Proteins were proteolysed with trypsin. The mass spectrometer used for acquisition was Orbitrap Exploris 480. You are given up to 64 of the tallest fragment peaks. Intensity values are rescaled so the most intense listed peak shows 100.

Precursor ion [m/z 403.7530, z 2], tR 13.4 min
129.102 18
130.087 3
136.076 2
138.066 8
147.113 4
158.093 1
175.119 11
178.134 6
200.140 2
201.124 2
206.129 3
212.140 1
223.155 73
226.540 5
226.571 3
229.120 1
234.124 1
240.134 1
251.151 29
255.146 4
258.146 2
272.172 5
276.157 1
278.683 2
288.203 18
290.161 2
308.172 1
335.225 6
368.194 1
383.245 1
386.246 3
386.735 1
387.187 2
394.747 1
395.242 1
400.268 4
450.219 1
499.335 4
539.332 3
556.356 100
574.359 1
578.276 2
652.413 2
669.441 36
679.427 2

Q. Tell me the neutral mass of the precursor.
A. Applying (m/z − 1.00728) × 2 yields 805.491 Da.

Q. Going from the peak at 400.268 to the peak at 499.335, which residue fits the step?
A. Between the peaks lies a gap of 99.067, matching valine (V), for which the residue mass is 99.068.

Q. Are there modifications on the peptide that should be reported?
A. None.

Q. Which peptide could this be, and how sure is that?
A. HIGVKPR, 99%

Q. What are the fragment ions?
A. 158.09 y1-NH3, 175.12 y1, 223.16 a2, 251.15 b2, 255.15 y2-NH3, 272.17 y2, 278.68 y5^2, 290.16 b3-H2O, 308.17 b3, 335.23 y6^2, 394.75 p-H2O^2, 395.24 p-NH3^2, 400.27 y3, 499.34 y4, 539.33 y5-NH3, 556.36 y5, 652.41 y6-NH3, 669.44 y6